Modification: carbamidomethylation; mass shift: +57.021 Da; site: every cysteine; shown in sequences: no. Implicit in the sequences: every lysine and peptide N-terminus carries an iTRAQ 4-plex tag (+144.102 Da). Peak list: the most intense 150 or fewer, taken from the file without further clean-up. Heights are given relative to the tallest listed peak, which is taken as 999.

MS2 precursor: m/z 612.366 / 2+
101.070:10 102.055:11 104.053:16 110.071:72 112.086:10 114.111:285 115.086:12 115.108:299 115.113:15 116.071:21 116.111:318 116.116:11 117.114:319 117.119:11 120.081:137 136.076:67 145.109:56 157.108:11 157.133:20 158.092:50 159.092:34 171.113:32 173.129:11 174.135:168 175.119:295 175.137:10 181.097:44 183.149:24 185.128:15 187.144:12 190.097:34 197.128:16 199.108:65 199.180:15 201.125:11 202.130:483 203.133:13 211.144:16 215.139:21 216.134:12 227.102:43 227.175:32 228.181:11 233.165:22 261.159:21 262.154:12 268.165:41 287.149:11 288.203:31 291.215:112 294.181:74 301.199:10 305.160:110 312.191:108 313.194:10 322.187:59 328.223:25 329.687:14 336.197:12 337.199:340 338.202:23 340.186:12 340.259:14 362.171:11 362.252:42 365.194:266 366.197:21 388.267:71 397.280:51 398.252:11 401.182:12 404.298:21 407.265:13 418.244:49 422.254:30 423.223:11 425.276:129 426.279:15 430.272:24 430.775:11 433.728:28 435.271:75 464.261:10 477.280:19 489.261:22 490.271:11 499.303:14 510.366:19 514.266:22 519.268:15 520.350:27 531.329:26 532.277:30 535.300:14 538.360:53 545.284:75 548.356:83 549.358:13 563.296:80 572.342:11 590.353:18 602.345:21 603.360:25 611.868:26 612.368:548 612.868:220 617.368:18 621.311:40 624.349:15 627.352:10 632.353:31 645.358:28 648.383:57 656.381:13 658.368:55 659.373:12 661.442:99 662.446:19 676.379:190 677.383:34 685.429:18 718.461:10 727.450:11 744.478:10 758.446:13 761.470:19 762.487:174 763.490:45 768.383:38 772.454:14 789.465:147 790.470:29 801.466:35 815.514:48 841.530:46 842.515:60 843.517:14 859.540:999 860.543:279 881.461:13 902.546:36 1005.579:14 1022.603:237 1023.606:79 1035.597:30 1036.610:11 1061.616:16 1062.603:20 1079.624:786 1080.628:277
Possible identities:
#1 GYPTLLLFR - 99%
Formula: C57[13C]3H94N13[15N]O13
From protein: Thioredoxin domain-containing protein 5 (Txndc5, Q91W90)
Protein positions: 380-388
Organism: Mus musculus
Observed mass: 1222.717 Da
Residues whose order the peaks leave open: none
Peak labels:
| m/z | ion |
|---|---|
| 112.086 | immonium R-NH3 |
| 114.111 | tag reporter |
| 115.108 | tag reporter |
| 115.113 | tag reporter |
| 116.111 | tag reporter |
| 116.116 | tag reporter |
| 117.114 | tag reporter |
| 117.119 | tag reporter |
| 120.081 | immonium F |
| 136.076 | immonium Y |
| 145.109 | tag ion |
| 157.108 | y(1)-H2O+ |
| 158.092 | y(1)-NH3+ |
| 171.113 | int(PT-CO) |
| 174.135 | a(1)+ |
| 175.119 | y(1)+ |
| 175.137 | a(1)+ M+1 |
| 181.097 | int(PT-H2O) |
| 187.144 | int(TL-CO) |
| 197.128 | int(TL-H2O) |
| 199.108 | int(PT) |
| 199.180 | int(LL-CO) |
| 202.130 | b(1)+ |
| 203.133 | b(1)+ M+1 |
| 215.139 | int(TL) |
| 227.175 | int(LL) |
| 228.181 | int(LL) M+1 |
| 233.165 | int(LF-CO) |
| 261.159 | int(LF) |
| 294.181 | int(PTL-H2O) |
| 305.160 | y(2)-NH3+ |
| 312.191 | int(PTL) |
| 313.194 | int(PTL) M+1 |
| 322.187 | y(2)+ |
| 328.223 | int(TLL) |
| 337.199 | a(2)+ |
| 338.202 | a(2)+ M+1 |
| 340.259 | int(LLL) |
| 362.171 | int(YPT) |
| 365.194 | b(2)+ |
| 366.197 | b(2)+ M+1 |
| 418.244 | y(3)-NH3+ |
| 425.276 | int(PTLL) |
| 426.279 | int(PTLL) M+1 |
| 430.272 | y(7)++ |
| 430.775 | y(7)++ M+1 |
| 435.271 | y(3)+ |
| 531.329 | y(4)-NH3+ |
| 535.300 | a(4)+ |
| 538.360 | int(PTLLL) |
| 545.284 | b(4)-H2O+ |
| 548.356 | y(4)+ |
| 549.358 | y(4)+ M+1 |
| 563.296 | b(4)+ |
| 603.360 | parent-H2O++ |
| 612.368 | parent++ |
| 612.868 | parent++ M+1 |
| 648.383 | a(5)+ |
| 658.368 | b(5)-H2O+ |
| 659.373 | b(5)-H2O+ M+1 |
| 661.442 | y(5)+ |
| 662.446 | y(5)+ M+1 |
| 676.379 | b(5)+ |
| 677.383 | b(5)+ M+1 |
| 685.429 | int(PTLLLF) |
| 744.478 | y(6)-H2O+ |
| 761.470 | a(6)+ |
| 762.487 | y(6)+ |
| 763.490 | y(6)+ M+1 |
| 789.465 | b(6)+ |
| 790.470 | b(6)+ M+1 |
| 841.530 | y(7)-H2O+ |
| 842.515 | y(7)-NH3+ |
| 843.517 | y(7)-NH3+ M+1 |
| 859.540 | y(7)+ |
| 860.543 | y(7)+ M+1 |
| 902.546 | b(7)+ |
| 1005.579 | y(8)-NH3+ |
| 1022.603 | y(8)+ |
| 1023.606 | y(8)+ M+1 |

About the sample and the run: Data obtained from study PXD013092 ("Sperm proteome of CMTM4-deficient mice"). Origin (species): Mus musculus. Sample details: material: sperm; itraq mix: Cmtm4 knockout and wild type. Proteins were proteolysed with trypsin. Spectrometer: Q Exactive.